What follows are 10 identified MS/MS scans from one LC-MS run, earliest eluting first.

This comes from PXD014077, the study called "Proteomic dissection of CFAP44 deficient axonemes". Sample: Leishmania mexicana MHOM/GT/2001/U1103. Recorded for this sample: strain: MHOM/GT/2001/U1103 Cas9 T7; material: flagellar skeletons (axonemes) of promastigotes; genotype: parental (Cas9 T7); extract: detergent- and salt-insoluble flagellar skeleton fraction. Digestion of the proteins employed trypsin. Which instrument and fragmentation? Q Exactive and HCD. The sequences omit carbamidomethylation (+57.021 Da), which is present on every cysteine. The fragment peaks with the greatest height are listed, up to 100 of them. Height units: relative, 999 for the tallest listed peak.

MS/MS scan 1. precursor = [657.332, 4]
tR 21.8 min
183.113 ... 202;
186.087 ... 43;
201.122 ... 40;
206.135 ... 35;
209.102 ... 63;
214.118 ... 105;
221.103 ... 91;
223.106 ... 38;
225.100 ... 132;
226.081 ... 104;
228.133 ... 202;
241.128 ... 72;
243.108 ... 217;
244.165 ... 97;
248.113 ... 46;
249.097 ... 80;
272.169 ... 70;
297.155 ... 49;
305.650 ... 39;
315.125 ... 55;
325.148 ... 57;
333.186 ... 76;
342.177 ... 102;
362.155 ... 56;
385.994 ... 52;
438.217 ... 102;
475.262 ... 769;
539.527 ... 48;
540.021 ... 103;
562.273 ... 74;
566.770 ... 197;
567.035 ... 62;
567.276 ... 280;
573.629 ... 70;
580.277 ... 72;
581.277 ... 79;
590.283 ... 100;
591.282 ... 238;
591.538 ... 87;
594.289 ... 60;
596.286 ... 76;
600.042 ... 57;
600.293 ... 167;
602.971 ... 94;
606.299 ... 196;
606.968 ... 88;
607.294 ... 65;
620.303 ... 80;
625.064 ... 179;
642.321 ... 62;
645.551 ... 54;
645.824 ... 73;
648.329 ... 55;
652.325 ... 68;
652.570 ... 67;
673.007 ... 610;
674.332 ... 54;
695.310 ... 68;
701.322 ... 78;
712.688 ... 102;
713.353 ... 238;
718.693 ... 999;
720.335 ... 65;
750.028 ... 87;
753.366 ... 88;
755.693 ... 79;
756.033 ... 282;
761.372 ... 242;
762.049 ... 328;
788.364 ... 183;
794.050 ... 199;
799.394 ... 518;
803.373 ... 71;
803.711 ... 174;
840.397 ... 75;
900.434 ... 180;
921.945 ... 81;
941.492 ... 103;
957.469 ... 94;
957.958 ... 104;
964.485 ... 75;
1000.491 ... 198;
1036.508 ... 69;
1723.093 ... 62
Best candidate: GAVNQHSITAVRQEQEREDAASAR picked at isotope +3
Est. probability: 0.90
Chemical formula: C105H175N39O40; Share of listed intensity explained: 54%; From protein: Uncharacterized protein (LMXM_34_0670, E9B5U7); Taxon: Leishmania mexicana
Peaks accounted for: 333.186 y3, 475.262 y5, 590.283 y6, 438.217 y8++, 566.770 y10++, 695.310 y12++, 606.299 y16+++, 673.007 y18+++, 718.693 y19+++, 761.372 y20+++, 799.394 y21+++, 642.321 y23++++, 228.133 b3, 342.177 b4, 607.294 b6, 701.322 y7-H2O, 900.434 y16-NH3++, 1000.491 y18-NH3++, 325.148 b4-NH3, 652.325 parent-NH3++++, 183.113 int(SI-H2O), 201.122 int(SI), 214.118 int(VN), 225.100 int(HS), 243.108 int(NQ), 567.276 y10++ 13C, 591.282 y6 13C, 652.570 parent-NH3++++ 13C

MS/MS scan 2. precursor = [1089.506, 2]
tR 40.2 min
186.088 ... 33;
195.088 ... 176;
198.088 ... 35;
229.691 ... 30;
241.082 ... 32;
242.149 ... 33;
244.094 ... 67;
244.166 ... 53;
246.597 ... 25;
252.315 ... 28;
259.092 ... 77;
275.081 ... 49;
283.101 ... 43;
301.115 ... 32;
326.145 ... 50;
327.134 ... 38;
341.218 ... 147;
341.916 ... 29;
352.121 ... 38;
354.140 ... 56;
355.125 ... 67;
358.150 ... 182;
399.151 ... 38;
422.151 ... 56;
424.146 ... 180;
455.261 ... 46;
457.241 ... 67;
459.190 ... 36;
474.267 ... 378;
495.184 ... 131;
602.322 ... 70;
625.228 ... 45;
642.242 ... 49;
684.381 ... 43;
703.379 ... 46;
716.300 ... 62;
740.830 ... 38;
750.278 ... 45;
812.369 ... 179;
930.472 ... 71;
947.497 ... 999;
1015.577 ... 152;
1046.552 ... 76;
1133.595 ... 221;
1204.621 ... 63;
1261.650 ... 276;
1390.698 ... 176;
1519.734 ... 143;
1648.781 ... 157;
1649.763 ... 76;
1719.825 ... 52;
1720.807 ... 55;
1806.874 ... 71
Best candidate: QN(deam)GASAEEEGASVPFTQPTTR
Est. probability: 0.90
Not ruled out: Q(deam)NGASAEEEGASVPFTQPTTR (prob. 0.10)
Chemical formula: C90H140N26O37; Share of listed intensity explained: 61%; From protein: Uncharacterized protein (LMXM_08_0960, E9AMH0); Taxon: Leishmania mexicana
Peaks accounted for, assuming the first: 474.267 y4, 602.322 y5, 703.379 y6, 947.497 y8, 1046.552 y9, 1133.595 y10, 1204.621 y11, 1261.650 y12, 1390.698 y13, 1519.734 y14, 1648.781 y15, 1719.825 y16, 1806.874 y17, 244.094 b2, 301.115 b3, 459.190 b5, 457.241 y4-NH3, 930.472 y8-NH3, 283.101 b3-H2O, 354.140 b4-H2O, 355.125 b4-NH3, 642.242 b7-NH3, 241.082 int(EE-H2O), 259.092 int(EE)

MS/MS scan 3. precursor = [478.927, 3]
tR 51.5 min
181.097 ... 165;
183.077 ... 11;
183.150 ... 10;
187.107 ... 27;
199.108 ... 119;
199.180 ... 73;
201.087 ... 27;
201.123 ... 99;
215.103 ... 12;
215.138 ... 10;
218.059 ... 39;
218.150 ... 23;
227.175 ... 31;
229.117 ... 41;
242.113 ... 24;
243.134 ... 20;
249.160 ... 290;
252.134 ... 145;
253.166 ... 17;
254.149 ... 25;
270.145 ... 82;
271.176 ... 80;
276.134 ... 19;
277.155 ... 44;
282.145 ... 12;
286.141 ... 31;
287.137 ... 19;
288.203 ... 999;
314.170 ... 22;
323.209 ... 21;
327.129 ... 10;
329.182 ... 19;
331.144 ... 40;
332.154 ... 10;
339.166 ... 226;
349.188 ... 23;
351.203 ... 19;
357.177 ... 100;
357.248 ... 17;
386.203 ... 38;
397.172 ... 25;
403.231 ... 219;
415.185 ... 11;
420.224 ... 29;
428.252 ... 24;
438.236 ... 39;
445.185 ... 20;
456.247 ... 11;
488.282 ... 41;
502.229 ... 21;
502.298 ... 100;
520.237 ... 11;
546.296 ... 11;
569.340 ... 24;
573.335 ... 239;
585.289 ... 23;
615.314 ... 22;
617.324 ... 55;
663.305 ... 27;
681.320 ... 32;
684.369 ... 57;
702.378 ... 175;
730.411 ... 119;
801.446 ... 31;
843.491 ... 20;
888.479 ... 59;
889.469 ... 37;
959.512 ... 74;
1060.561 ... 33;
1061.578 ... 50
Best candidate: YLPTASVEAVDLR picked at isotope +1
Est. probability: 0.99
Chemical formula: C64H104N16O21; Share of listed intensity explained: 72%; From protein: Paraflagellar rod component (LMXM_36_4230, E9ATK7); Taxon: Leishmania mexicana
Peaks accounted for: 288.203 y2, 403.231 y3, 502.298 y4, 573.335 y5, 702.378 y6, 801.446 y7, 888.479 y8, 959.512 y9, 1060.561 y10, 277.155 b2, 546.296 b5, 271.176 y2-NH3, 386.203 y3-NH3, 684.369 y6-H2O, 615.314 b6-H2O, 249.160 a2, 181.097 int(PT-H2O), 183.077 int(EA-H2O), 187.107 int(SV), 199.108 int(PT), 201.087 int(EA), 201.123 int(VE-CO), 215.103 int(VD), 229.117 int(VE), 252.134 int(PTA-H2O), 270.145 int(PTA), 286.141 int(AVD), 357.177 int(PTAS), 415.185 int(EAVD), 456.247 int(PTASV), 585.289 int(PTASVE)

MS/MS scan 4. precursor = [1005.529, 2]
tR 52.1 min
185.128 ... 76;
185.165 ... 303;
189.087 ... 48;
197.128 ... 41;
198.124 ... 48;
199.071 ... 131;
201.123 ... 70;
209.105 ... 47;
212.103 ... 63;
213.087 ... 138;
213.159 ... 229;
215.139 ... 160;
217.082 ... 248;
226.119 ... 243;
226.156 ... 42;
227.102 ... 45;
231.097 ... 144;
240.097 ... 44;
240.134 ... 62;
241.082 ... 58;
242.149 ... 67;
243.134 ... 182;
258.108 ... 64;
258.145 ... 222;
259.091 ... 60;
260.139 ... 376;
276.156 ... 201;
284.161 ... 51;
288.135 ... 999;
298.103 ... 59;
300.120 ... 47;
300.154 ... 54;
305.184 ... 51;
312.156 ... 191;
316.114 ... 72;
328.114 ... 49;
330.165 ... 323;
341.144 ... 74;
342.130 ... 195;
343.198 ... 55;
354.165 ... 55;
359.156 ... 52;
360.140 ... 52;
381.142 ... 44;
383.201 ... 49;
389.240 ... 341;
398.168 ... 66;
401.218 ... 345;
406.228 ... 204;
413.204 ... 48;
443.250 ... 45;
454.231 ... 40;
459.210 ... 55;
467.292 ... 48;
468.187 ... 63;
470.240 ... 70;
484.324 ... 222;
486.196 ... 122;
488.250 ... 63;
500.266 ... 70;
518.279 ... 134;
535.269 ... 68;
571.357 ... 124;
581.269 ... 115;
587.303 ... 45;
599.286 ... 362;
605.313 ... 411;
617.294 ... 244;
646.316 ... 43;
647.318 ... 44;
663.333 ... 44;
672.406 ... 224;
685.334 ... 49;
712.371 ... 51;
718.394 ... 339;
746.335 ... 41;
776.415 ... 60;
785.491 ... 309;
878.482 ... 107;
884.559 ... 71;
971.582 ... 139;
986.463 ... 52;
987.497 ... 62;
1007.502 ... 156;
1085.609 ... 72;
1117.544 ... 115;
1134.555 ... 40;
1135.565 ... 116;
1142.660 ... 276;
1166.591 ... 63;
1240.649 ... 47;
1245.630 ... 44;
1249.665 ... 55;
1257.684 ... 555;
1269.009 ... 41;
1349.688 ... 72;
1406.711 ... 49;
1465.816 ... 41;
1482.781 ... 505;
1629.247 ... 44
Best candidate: VLEGEPQN(deam)GNSVITSPLVR
Est. probability: 0.90
Chemical formula: C86H144N24O31; Share of listed intensity explained: 26%; From protein: Dynein heavy chain linker domain-containing protein (LMXM_07_0480, E9AL60); Taxon: Leishmania mexicana
Peaks accounted for: 484.324 y4, 571.357 y5, 672.406 y6, 785.491 y7, 884.559 y8, 971.582 y9, 1142.660 y11, 1257.684 y12, 1482.781 y14, 213.159 b2, 467.292 y4-NH3, 1240.649 y12-NH3, 185.165 a2, 298.103 int(EGE-H2O), 300.154 int(LEG), 316.114 int(EGE), 341.144 int(PQN(deam)), 398.168 int(PQN(deam)G)

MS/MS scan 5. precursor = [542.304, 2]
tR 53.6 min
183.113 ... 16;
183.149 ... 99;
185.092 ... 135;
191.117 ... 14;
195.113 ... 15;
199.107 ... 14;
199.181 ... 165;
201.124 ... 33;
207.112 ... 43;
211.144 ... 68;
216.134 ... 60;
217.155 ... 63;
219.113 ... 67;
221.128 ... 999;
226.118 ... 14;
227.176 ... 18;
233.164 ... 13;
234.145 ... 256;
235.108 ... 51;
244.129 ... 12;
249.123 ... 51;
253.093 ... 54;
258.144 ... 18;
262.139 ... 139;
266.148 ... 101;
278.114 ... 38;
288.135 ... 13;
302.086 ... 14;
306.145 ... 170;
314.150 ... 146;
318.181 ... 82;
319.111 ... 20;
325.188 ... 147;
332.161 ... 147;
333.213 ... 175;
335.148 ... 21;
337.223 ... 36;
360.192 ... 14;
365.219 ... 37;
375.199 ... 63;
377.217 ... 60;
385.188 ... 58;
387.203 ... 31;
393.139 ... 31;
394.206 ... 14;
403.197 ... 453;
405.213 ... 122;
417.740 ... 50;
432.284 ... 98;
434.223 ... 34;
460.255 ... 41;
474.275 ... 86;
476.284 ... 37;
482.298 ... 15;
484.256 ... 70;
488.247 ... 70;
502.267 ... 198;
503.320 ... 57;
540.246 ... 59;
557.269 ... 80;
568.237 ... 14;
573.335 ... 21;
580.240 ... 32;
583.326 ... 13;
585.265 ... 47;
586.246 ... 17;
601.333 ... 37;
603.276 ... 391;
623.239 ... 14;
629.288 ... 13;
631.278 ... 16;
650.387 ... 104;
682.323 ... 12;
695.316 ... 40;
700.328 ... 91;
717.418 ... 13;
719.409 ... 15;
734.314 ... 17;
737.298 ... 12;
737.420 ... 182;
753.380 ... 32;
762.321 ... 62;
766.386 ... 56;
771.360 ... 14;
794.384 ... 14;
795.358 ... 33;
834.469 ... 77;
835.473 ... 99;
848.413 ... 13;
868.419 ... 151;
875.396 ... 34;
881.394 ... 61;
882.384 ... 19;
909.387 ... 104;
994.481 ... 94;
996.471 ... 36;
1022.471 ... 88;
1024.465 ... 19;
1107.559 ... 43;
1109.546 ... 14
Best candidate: TFPSFAVVSK picked at isotope +1
Est. probability: 0.90
Chemical formula: C52H79N11O14; Share of listed intensity explained: 48%; From protein: Cilia- and flagella-associated protein 43 (LMXM_30_3150, E9B2B6); Taxon: Leishmania mexicana
Peaks accounted for: 234.145 y2, 333.213 y3, 432.284 y4, 503.320 y5, 650.387 y6, 737.420 y7, 834.469 y8, 417.740 y8++, 249.123 b2, 216.134 y2-H2O, 719.409 y7-H2O, 221.128 a2, 318.181 a3, 288.135 int(SFA-H2O), 306.145 int(SFA), 314.150 int(FPS-H2O), 332.161 int(FPS), 403.197 int(PSFA), 405.213 int(SFAV), 502.267 int(PSFAV), 601.333 int(PSFAVV), 835.473 y8 13C

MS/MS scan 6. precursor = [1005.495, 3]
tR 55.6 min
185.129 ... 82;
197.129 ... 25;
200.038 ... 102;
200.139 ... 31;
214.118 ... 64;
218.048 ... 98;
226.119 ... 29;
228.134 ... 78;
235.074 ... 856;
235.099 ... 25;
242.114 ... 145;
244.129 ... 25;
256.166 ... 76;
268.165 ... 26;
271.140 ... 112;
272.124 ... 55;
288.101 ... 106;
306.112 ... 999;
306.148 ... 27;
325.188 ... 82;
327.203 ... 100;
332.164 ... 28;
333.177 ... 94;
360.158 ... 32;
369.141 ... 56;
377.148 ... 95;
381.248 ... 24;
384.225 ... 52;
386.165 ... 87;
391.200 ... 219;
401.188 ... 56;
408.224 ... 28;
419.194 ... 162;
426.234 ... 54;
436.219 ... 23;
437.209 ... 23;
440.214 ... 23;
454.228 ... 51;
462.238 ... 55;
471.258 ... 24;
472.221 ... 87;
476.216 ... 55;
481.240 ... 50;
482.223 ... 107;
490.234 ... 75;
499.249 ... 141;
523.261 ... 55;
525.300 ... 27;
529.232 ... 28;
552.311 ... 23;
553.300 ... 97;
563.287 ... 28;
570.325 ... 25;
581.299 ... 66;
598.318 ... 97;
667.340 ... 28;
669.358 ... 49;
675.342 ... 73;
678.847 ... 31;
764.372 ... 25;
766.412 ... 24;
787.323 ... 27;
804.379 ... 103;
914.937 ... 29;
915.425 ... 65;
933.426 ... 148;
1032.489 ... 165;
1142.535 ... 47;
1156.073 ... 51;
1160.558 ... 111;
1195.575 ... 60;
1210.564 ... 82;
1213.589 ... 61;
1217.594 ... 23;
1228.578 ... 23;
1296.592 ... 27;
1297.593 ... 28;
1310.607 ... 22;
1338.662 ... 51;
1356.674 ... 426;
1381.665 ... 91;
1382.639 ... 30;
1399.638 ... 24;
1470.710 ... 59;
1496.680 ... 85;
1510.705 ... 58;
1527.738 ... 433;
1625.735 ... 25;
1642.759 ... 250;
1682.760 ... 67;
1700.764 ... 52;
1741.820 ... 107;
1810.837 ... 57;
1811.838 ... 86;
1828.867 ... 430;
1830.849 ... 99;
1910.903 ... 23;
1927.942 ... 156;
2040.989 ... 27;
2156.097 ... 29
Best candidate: SM(ox)AIAVN(deam)GVNLVSVDGNPVQVEERADADK
Est. probability: 0.90
Chemical formula: C125H208N36O48S; Share of listed intensity explained: 76%; From protein: Uncharacterized protein (LMXM_31_3010, E9B384); Taxon: Leishmania mexicana
Peaks accounted for: 333.177 y3, 675.342 y6, 804.379 y7, 933.426 y8, 1032.489 y9, 1160.558 y10, 1356.674 y12, 678.847 y12++, 1470.710 y13, 1527.738 y14, 764.372 y14++, 1642.759 y15, 1741.820 y16, 1828.867 y17, 914.937 y17++, 1927.942 y18, 2040.989 y19, 1156.073 y22++, 1213.589 y23++, 235.074 b2, 306.112 b3, 419.194 b4, 490.234 b5, 244.129 y2-H2O, 915.425 y8-H2O, 1142.535 y10-H2O, 1338.662 y12-H2O, 1510.705 y14-NH3, 1625.735 y15-NH3, 1810.837 y17-H2O, 1811.838 y17-NH3, 1910.903 y18-NH3, 242.114 b3-CH4SO, 288.101 b3-H2O, 401.188 b4-H2O, 426.234 b5-CH4SO, 472.221 b5-H2O, 525.300 b6-CH4SO, 391.200 a4, 462.238 a5, 185.129 int(AI), 197.129 int(PV), 200.139 int(NL-CO), 214.118 int(VN), 228.134 int(NL), 256.166 int(AIA), 271.140 int(GVN), 272.124 int(VN(deam)G), 325.188 int(PVQ), 327.203 int(VNL), 332.164 int(M(ox)AI), 384.225 int(GVNL), 386.165 int(N(deam)GVN), 553.300 int(PVQVE)

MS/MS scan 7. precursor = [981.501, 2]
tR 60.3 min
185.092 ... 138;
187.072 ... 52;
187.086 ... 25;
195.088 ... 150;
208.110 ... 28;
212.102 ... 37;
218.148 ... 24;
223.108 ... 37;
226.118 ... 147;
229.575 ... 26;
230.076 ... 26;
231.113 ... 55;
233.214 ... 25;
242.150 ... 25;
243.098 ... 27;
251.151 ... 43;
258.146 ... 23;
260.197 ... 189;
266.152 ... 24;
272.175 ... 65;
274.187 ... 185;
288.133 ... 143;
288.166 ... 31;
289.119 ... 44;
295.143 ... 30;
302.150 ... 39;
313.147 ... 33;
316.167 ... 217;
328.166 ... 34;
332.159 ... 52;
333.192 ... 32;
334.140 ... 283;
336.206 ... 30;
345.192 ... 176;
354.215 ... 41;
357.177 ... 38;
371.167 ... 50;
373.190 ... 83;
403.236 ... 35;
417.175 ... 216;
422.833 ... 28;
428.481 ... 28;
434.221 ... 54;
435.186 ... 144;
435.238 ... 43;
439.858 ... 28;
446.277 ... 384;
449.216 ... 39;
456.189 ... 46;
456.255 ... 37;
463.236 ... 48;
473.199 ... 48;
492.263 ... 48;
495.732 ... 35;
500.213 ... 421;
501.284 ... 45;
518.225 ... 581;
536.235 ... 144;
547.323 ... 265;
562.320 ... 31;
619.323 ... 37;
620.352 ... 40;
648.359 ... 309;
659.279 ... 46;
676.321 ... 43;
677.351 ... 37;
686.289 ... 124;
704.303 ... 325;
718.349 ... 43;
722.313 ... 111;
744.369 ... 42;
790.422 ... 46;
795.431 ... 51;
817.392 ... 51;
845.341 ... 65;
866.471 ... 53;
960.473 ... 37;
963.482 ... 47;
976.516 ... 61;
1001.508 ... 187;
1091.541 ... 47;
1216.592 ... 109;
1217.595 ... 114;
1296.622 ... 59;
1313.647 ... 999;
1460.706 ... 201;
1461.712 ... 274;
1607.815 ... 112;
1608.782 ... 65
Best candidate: KGPAFFPGGTPSVWEEVR picked at isotope +1
Est. probability: 0.90
Chemical formula: C92H133N23O25; Share of listed intensity explained: 36%; From protein: 6-phosphogluconate dehydrogenase, decarboxylating (LMXM_34_3340, E9B6L3); Taxon: Leishmania mexicana
Peaks accounted for: 274.187 y2, 403.236 y3, 718.349 y5, 1001.508 y8, 1216.592 y11, 1313.647 y12, 1460.706 y13, 1607.815 y14, 354.215 b4, 501.284 b5, 648.359 b6, 1296.622 y12-NH3, 266.152 b3-NH3, 336.206 b4-H2O, 212.102 int(PGG), 226.118 int(GPA), 302.150 int(FPG), 316.167 int(PAF), 373.190 int(SVW), 463.236 int(PAFF), 1217.595 y11 13C, 1461.712 y13 13C

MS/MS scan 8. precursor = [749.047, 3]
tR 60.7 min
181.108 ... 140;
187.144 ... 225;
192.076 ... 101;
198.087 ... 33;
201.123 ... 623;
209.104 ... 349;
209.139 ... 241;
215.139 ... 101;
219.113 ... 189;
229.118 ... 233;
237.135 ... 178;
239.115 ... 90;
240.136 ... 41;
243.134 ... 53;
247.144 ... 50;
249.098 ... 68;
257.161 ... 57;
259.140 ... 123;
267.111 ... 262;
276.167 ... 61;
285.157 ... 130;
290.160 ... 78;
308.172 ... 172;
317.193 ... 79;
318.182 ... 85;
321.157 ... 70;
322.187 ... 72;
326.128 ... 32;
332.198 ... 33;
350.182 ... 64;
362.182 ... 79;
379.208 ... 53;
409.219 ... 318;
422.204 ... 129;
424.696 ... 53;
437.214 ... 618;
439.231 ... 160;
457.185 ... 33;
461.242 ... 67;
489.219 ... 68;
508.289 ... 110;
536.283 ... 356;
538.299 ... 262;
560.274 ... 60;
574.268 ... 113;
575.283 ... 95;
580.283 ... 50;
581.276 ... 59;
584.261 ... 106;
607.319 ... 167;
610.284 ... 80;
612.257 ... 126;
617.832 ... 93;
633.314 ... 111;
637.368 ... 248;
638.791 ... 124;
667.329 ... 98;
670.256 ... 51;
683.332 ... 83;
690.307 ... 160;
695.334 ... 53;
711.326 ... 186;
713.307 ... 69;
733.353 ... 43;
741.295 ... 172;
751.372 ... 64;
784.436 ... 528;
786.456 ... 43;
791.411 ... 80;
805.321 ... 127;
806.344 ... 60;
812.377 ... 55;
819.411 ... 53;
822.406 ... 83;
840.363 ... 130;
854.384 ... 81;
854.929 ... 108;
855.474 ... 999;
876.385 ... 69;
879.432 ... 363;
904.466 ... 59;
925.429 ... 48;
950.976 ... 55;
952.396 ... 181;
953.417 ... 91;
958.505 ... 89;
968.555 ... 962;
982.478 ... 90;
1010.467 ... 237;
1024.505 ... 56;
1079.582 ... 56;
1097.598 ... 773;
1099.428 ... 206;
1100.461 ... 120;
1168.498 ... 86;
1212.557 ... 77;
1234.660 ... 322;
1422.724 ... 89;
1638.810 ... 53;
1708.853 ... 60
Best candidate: DIAHVASGAGMHEIAFVVYTR picked at isotope +1
Est. probability: 0.99
Chemical formula: C100H154N28O29S; Share of listed intensity explained: 71%; From protein: Clathrin heavy chain (LMXM_36_1630, E9AST4); Taxon: Leishmania mexicana
Peaks accounted for: 276.167 y2, 439.231 y3, 538.299 y4, 637.368 y5, 784.436 y6, 855.474 y7, 968.555 y8, 1097.598 y9, 1234.660 y10, 617.832 y10++, 1422.724 y12, 819.411 y15++, 1708.853 y16, 854.929 y16++, 904.466 y17++, 229.118 b2, 437.214 b4, 219.113 b4++, 536.283 b5, 607.319 b6, 751.372 b8, 822.406 b9, 879.432 b10, 1010.467 b11, 574.268 b12++, 638.791 b13++, 695.334 b14++, 259.140 y2-NH3, 422.204 y3-NH3, 1079.582 y9-H2O, 201.123 a2, 409.219 a4, 508.289 a5, 982.478 a11, 181.108 int(AH-CO), 209.104 int(AH), 209.139 int(HV-CO), 215.139 int(EI-CO), 237.135 int(HV), 239.115 int(HE-CO), 243.134 int(EI), 247.144 int(FV), 249.098 int(HE-H2O), 267.111 int(HE), 308.172 int(AHV), 318.182 int(AFV), 322.187 int(IAH), 326.128 int(GMH), 332.198 int(IAF), 379.208 int(AHVA), 461.242 int(EIAF)

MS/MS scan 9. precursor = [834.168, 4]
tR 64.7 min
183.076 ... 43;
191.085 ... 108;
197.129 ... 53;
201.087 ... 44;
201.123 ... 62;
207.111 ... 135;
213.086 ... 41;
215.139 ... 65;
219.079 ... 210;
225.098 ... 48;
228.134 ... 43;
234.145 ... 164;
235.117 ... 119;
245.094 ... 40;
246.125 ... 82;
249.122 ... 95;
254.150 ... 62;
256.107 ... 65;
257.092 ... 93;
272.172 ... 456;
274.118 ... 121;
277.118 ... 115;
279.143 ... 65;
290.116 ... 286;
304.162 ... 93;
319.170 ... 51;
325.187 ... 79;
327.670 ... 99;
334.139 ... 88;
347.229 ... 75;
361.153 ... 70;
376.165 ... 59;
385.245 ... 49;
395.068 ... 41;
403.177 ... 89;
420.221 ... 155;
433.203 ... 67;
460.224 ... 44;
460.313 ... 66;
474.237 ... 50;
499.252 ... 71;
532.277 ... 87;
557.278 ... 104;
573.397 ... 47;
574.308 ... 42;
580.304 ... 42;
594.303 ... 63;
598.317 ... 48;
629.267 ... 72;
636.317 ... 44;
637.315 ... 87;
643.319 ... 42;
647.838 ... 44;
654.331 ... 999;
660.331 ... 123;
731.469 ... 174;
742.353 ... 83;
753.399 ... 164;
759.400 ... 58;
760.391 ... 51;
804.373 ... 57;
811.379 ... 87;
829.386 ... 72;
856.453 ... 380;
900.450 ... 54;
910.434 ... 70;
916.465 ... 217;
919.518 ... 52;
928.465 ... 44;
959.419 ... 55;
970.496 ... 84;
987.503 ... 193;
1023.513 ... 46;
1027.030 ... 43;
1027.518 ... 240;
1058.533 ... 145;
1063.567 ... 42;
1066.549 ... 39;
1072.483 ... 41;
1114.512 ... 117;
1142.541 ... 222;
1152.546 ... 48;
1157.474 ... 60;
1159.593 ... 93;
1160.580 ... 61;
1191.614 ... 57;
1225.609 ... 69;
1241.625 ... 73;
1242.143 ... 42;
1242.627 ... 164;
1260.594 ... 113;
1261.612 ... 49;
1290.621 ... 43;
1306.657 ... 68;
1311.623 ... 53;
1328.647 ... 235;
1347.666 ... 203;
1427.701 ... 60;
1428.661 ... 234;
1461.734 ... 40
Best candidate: WSFEGLETSELALRDHISTTAAYVPHTSGR picked at isotope +2
Est. probability: 0.99
Chemical formula: C147H223N41O48; Share of listed intensity explained: 33%; From protein: 40S ribosomal protein S5 (LMXM_11_0960, E9ANP0); Taxon: Leishmania mexicana
Peaks accounted for: 319.170 y3, 420.221 y4, 557.278 y5, 279.143 y5++, 654.331 y6, 327.670 y6++, 753.399 y7, 916.465 y8, 987.503 y9, 1058.533 y10, 1159.593 y11, 1347.666 y13, 1027.030 y19++, 1191.614 y22++, 1242.143 y23++, 1306.657 y24++, 274.118 b2, 636.317 y6-H2O, 1242.627 y12-H2O, 256.107 b2-H2O, 403.177 b3-H2O, 246.125 a2, 334.139 int(FEG)

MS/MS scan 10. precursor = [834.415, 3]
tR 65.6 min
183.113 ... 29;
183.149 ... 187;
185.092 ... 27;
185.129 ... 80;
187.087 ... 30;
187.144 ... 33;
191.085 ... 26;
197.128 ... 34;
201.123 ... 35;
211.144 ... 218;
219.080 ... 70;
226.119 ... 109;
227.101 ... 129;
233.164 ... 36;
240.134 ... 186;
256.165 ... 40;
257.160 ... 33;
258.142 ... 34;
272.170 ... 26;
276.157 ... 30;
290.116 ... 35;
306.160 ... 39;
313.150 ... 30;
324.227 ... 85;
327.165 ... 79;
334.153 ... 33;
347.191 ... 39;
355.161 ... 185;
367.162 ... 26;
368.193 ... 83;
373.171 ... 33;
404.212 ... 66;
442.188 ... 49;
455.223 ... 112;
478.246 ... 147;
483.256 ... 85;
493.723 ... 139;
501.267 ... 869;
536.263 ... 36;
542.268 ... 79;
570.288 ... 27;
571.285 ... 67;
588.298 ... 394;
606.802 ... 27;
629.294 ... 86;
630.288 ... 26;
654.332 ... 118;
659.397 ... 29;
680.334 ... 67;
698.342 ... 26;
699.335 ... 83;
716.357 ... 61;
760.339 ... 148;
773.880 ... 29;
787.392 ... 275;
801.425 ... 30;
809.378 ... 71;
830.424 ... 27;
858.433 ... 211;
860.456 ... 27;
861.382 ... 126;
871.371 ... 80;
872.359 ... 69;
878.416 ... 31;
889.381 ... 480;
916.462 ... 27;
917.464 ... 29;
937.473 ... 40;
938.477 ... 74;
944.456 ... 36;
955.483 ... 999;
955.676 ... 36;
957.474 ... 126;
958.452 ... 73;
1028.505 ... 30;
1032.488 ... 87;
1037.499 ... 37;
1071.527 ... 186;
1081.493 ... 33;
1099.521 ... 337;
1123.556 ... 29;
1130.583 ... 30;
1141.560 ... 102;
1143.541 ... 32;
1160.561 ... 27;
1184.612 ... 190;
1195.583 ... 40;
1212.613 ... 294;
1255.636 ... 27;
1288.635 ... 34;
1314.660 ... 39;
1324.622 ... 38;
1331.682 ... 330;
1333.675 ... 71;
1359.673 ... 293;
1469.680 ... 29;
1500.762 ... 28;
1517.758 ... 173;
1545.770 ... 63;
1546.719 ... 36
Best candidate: QREQSMEPLLFWPAAQSPGAEK picked at isotope +1
Est. probability: 0.99
Chemical formula: C111H170N30O34S; Share of listed intensity explained: 82%; From protein: Uncharacterized protein (LMXM_12_0070, E9ANT3); Taxon: Leishmania mexicana
Peaks accounted for: 276.157 y2, 347.191 y3, 404.212 y4, 501.267 y5, 588.298 y6, 716.357 y7, 787.392 y8, 858.433 y9, 955.483 y10, 478.246 y10++, 1141.560 y11, 571.285 y11++, 1288.635 y12, 542.268 b4, 629.294 b5, 760.339 b6, 889.381 b7, 493.723 b8++, 1099.521 b9, 1212.613 b10, 606.802 b10++, 1359.673 b11, 680.334 b11++, 1545.770 b12, 258.142 y2-H2O, 483.256 y5-H2O, 570.288 y6-H2O, 698.342 y7-H2O, 699.335 y7-NH3, 937.473 y10-H2O, 1123.556 y11-H2O, 871.371 b7-H2O, 872.359 b7-NH3, 1195.583 b10-NH3, 861.382 a7, 1071.527 a9, 1184.612 a10, 1331.682 a11, 1517.758 a12, 183.149 int(PL-CO), 185.092 int(SP), 191.085 int(SM-CO), 211.144 int(PL), 219.080 int(SM), 226.119 int(PGA), 227.101 int(EP), 240.134 int(PAA), 306.160 int(FW-CO), 313.150 int(QSP), 324.227 int(PLL), 334.153 int(FW), 355.161 int(PGAE), 368.193 int(PAAQ), 455.223 int(PAAQS), 938.477 y10-H2O 13C